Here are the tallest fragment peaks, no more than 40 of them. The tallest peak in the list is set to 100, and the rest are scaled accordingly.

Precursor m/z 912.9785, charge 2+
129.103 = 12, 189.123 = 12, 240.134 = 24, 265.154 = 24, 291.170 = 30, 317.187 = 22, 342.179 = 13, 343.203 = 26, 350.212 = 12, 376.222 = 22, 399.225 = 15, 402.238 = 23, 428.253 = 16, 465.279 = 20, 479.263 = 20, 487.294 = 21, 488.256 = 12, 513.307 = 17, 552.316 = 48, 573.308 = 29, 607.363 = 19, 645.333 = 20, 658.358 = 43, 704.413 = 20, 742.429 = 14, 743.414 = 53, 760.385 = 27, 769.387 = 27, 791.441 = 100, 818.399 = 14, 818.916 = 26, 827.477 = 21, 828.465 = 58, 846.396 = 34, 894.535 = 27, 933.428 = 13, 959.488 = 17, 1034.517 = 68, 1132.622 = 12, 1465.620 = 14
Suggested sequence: SPKPAAPAAPPFSSSSGVLG, probability 0.90
PTMs: none
Formula: C82H129N21O26
Share of listed intensity explained: 38%
Cleavages seen: 5 of 19
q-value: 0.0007
Protein's organism: Homo sapiens
Peak annotations:
129.103 = 12 <unassigned>, 189.123 = 12 <y2>, 240.134 = 24 <int. PAA>, 265.154 = 24 <unassigned>, 291.170 = 30 <unassigned>, 317.187 = 22 <unassigned>, 342.179 = 13 <int. PPF>, 343.203 = 26 <unassigned>, 350.212 = 12 <unassigned>, 376.222 = 22 <unassigned>, 399.225 = 15 <unassigned>, 402.238 = 23 <unassigned>, 428.253 = 16 <unassigned>, 465.279 = 20 <unassigned>, 479.263 = 20 <int. PAAPAA>, 487.294 = 21 <unassigned>, 488.256 = 12 <unassigned>, 513.307 = 17 <unassigned>, 552.316 = 48 <b6>, 573.308 = 29 <unassigned>, 607.363 = 19 <unassigned>, 645.333 = 20 <b14-NH3++>, 658.358 = 43 <unassigned>, 704.413 = 20 <unassigned>, 742.429 = 14 <unassigned>, 743.414 = 53 <unassigned>, 760.385 = 27 <b17-H2O++>, 769.387 = 27 <b17++>, 791.441 = 100 <b9>, 818.399 = 14 <unassigned>, 818.916 = 26 <b18++>, 827.477 = 21 <unassigned>, 828.465 = 58 <unassigned>, 846.396 = 34 <unassigned>, 894.535 = 27 <unassigned>, 933.428 = 13 <unassigned>, 959.488 = 17 <unassigned>, 1034.517 = 68 <y11>, 1132.622 = 12 <b12>, 1465.620 = 14 <unassigned>

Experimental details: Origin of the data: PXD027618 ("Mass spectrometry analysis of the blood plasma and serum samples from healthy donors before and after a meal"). The sample analysed here came from Homo sapiens. Sample conditions: material: blood serum; clinical group: healthy; extract: endogenous peptides (below 10 kDa ultrafiltrate, C18 desalted). Measurement was carried out with no protease digestion. The instrument used was Q Exactive HF.